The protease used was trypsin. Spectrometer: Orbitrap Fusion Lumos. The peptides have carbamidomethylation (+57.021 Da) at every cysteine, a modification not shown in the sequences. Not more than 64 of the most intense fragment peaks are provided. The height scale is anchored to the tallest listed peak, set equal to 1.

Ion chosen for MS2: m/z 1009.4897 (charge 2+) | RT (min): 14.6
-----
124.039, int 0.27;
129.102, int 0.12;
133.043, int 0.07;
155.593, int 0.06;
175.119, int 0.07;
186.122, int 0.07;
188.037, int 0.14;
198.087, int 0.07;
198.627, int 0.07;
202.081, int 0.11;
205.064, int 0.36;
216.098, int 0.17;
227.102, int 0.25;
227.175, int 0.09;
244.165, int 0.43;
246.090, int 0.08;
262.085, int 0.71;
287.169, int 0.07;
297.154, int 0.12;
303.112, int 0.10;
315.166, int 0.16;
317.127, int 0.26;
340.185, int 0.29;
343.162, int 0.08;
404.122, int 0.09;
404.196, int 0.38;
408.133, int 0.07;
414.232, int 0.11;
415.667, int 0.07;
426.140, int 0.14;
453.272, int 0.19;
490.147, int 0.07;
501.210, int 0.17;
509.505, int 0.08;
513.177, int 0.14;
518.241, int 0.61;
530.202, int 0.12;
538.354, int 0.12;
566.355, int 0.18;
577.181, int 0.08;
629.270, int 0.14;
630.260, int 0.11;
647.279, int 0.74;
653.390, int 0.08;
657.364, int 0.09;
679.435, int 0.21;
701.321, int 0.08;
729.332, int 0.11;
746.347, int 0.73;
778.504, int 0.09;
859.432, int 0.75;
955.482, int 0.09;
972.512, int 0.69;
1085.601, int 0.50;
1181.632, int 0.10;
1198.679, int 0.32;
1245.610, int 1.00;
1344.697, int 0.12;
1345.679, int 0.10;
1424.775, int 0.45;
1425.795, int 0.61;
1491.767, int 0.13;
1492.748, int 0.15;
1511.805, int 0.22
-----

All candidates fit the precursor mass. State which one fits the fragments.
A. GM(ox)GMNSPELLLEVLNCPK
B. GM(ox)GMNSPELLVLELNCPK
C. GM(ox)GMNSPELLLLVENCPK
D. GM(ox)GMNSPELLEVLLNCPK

Select C (GM(ox)GMNSPELLLLVENCPK). Matched b and y ions stand at 11 for A, 10 for B, 13 for C and 10 for D.

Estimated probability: 99%
Explained peaks: 129.102 y1-H2O; 133.043 Imm-C(cam); 198.087 b3-CH4SO; 202.081 int NS; 205.064 b2; 227.102 int PE; 227.175 int LL; 244.165 y2; 246.090 int MN; 262.085 b3; 303.112 int GMN; 340.185 int PEL; 343.162 int VEN; 404.122 int ENC; 404.196 y3; 453.272 int PELL; 490.147 b5-NH3; 501.210 y4-NH3; 518.241 y4; 530.202 b6-CH4SO; 566.355 int PELLL; 629.270 y5-H2O; 630.260 y5-NH3; 647.279 y5; 679.435 int PELLLL; 746.347 y6; 859.432 y7; 955.482 y8-NH3; 972.512 y8; 1085.601 y9; 1198.679 y10; 1424.775 y12; 1511.805 y13